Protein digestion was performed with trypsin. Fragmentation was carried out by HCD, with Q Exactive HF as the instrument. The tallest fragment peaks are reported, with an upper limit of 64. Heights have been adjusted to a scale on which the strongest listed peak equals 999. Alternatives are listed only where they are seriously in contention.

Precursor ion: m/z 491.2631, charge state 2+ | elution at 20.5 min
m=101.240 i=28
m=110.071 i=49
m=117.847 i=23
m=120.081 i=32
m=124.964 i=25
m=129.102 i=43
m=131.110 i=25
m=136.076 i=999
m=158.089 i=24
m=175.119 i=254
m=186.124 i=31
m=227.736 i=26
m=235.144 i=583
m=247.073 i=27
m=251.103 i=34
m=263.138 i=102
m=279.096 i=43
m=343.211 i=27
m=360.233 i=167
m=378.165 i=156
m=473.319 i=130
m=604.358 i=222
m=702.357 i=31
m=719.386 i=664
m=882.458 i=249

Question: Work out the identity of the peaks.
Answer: 175.119: y1, 360.233: y3, 473.319: y4, 604.358: y5, 719.386: y6, 263.138: b2, 378.165: b3, 158.089: y1-NH3, 343.211: y3-NH3, 702.357: y6-NH3, 235.144: a2, 186.124: int(GK), 247.073: int(DM), 251.103: int(YD-CO), 279.096: int(YD), 136.076: Imm-Y

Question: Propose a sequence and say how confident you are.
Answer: VYDMIGKR
Match confidence: almost certain

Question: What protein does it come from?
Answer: RNA helicase (PCOR1329_LOCUS2395, A0ABN9PIV8, Prorocentrum cordatum), residues 147 to 154.

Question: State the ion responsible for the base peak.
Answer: The signal at m/z 136.076 corresponds to Imm-Y, namely the immonium ion of tyrosine.

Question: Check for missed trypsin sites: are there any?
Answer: 1, namely after K7.

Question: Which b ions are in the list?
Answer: b2 and b3.